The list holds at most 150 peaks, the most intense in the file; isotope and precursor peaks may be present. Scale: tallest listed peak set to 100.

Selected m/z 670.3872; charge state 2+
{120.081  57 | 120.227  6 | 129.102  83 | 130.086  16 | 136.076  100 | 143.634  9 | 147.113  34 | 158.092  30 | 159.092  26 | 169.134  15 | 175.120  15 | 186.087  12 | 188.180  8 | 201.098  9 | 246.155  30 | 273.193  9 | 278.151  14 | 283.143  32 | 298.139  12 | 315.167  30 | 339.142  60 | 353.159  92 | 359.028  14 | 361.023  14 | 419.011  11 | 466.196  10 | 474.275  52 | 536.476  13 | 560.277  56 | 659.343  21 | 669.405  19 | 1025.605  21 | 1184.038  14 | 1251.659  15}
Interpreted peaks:
ion	m/z
y1+	147.113
y2+	278.151
y4+	474.275
y9+	1025.605
b3+	315.167
y1-H2O+	129.102
y1-NH3+	130.086
b3-NH3+	298.139
Peptide: KADPVLLEPVMK
Posterior probability: 0.90
Modified residues: none
Molecular formula: C61H106N14O17S
Bond coverage: 4 of 11
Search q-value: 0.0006
Residues the ladder does not order: K1-D3, P4-E8, P9-V10

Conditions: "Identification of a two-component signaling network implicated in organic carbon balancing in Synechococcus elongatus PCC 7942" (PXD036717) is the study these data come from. Source species: Synechococcus elongatus PCC 7942 = FACHB-805. Protease for the digest: trypsin. Acquired on Q Exactive. Processing: isotope clusters collapsed and converted to charge 1; other peaks left as measured.